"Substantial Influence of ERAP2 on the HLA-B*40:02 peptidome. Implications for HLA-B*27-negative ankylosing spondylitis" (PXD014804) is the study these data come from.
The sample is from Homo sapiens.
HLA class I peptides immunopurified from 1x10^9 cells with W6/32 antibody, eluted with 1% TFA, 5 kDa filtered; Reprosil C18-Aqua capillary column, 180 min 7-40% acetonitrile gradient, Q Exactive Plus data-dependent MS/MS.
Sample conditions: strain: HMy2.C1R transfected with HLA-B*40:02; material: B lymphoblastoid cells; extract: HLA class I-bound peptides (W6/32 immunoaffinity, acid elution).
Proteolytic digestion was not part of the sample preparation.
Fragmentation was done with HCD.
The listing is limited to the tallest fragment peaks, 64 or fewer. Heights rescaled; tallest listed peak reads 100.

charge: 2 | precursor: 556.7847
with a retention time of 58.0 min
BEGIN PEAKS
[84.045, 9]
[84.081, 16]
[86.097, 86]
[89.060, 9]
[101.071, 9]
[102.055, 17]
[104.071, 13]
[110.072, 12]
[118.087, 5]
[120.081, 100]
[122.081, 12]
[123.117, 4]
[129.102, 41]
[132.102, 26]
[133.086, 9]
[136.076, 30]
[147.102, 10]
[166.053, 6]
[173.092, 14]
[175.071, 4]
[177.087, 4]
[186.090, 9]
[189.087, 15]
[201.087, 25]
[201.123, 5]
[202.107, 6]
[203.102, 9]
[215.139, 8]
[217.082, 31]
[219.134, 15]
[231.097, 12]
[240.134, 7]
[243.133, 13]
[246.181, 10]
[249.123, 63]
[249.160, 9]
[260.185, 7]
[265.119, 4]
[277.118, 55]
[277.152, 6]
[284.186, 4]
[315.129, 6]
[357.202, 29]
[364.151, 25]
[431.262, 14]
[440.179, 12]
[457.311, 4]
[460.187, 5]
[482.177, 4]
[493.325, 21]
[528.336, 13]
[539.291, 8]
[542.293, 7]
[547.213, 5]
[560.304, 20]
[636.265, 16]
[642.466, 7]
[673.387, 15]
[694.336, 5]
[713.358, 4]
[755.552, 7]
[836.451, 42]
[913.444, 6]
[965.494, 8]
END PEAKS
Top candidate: FEYIEGQKV, very strong
Calculated monoisotopic mass: 1111.5550 Da; Explained intensity: 54%; Backbone bonds with an ion: 7 of 8; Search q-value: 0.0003; Protein's organism: Homo sapiens; Neutral mass: 1111.555 Da
Peaks accounted for: 84.045 = imm(E-H2O) | 84.081 = imm(K-NH3) | 86.097 = imm(L/I) | 101.071 = imm(Q) | 102.055 = imm(E) | 118.087 = y1 | 120.081 = imm(F) | 136.076 = imm(Y) | 215.139 = int. IE-CO | 243.133 = int. IE | 246.181 = y2 | 249.123 = a2 | 249.160 = int. YI-CO | 277.118 = b2 | 277.152 = int. YI | 315.129 = int. EGQ | 431.262 = y4 | 440.179 = b3 | 542.293 = y5-H2O | 560.304 = y5 | 673.387 = y6 | 836.451 = y7 | 965.494 = y8